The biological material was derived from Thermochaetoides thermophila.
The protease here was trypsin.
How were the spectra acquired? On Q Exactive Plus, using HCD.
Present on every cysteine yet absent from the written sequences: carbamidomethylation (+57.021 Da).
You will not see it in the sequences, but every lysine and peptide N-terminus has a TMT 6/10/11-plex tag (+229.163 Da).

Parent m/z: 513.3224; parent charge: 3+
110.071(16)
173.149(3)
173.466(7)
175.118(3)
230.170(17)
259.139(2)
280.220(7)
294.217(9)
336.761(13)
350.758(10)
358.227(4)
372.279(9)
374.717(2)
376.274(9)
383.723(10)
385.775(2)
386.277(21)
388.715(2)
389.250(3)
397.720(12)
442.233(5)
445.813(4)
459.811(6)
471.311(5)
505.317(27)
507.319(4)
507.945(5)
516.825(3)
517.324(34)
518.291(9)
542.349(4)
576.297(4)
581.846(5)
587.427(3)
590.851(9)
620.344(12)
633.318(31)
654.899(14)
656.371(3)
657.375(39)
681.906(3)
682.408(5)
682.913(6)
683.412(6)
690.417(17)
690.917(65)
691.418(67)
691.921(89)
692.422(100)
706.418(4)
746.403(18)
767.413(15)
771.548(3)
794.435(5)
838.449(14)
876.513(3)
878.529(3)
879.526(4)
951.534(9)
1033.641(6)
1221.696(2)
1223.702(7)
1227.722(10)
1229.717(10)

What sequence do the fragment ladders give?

The neutral mass calculated from the precursor m/z 513.3224 and charge 3+ is 1536.945 Da.

y series, C-terminal end first, starting from the mass of water plus a proton (19.018):
y1 376.274: +357.256 = K(+229.16)
y2 505.317: +129.043 = E
y3 620.344: +115.027 = D
y4 767.413: +147.069 = F
y5 838.449: +71.036 = A
y6 951.534: +113.085 = L/I
Gap from the last y ion to MH+: 586.42 = K(+229.16) with the terminal +229.16

b ladder, read from the N-terminal end, beginning with a proton (1.007):
b1 587.427: +586.420 = K(+229.16) with the terminal +229.16
b3 771.548: +184.121 = possibly A + L/I
b5 1033.641: +262.093 = possibly D + F, or M + M
The gap from the last b ion to the whole peptide (MH+, less water) is 486.30, which corresponds to possibly E + K(+229.16)

The matched sequence, KLAFDEK, has a theoretical mass of 1536.948 Da. Telling L from I takes more than these masses.

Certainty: near certain, 99%
Ion assignments: 376.27 y1 | 505.32 y2 | 620.34 y3 | 767.41 y4 | 838.45 y5 | 951.53 y6 | 587.43 b1 | 294.22 b1++ | 350.76 b2++ | 771.55 b3 | 386.28 b3++ | 459.81 b4++ | 1033.64 b5 | 517.32 b5++ | 581.85 b6++ | 507.32 precursor-H2O+++ | 230.17 tag ion
Probable co-eluting peptide: QLADHIDEITR, charge 3, m/z 513.95; its peaks: 175.12 y1 | 389.25 y3 | 471.31 b2 | 518.29 y4 | 542.35 b3 | 633.32 y5 | 657.38 b4 | 746.40 y6 | 794.44 b5